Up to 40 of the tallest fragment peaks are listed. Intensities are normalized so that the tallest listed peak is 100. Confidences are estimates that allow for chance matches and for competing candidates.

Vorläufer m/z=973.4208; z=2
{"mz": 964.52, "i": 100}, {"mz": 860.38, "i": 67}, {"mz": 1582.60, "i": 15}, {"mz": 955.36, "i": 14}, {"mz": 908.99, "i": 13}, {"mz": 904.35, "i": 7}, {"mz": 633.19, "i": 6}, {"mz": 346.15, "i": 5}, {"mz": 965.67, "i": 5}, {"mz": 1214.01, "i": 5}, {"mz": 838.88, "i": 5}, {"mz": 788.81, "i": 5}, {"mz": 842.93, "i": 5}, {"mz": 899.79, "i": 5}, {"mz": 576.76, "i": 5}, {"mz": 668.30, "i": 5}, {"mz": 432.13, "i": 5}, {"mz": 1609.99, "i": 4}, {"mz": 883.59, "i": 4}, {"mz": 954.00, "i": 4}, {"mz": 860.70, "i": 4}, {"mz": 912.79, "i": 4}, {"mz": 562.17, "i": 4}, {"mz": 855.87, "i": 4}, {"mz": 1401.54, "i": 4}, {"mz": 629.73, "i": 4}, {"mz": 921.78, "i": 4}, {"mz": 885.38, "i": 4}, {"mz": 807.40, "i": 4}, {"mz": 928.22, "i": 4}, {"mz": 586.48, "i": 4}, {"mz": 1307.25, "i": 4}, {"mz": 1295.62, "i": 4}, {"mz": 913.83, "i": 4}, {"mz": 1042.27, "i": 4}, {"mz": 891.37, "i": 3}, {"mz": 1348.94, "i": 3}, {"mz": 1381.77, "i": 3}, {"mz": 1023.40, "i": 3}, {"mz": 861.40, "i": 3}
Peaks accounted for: {"562.17": "y6", "633.19": "y7", "904.35": "y10", "1582.60": "y17", "860.38": "y18++", "908.99": "y19++", "1042.27": "b10", "346.15": "b3-H2O", "807.40": "b8-H2O", "1295.62": "b13-H2O", "964.52": "precursor-H2O++"}
First choice: EPHGGSPYGC(cam)GTLAGADGSR [probable]
Theoretical neutral mass: 1944.8384 Da
Mass error: -5.9 ppm
Bonds covered: 6 of 19
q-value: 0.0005
Protein match: Flavodoxin-like domain-containing protein (AB1Y20_004401, A0AB34IYQ8)
Organism: Prymnesium parvum

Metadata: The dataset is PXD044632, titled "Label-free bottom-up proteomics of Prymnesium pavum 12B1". Species sampled: Prymnesium parvum. The sample: strain: 12B1; material: lyophilized cell pellet; extract: tryptic peptides (urea/SDS lysate). Peptides were generated by digestion with trypsin. Measured on Orbitrap Fusion (CID). MS2 resolution: low (0.5 m/z tolerance).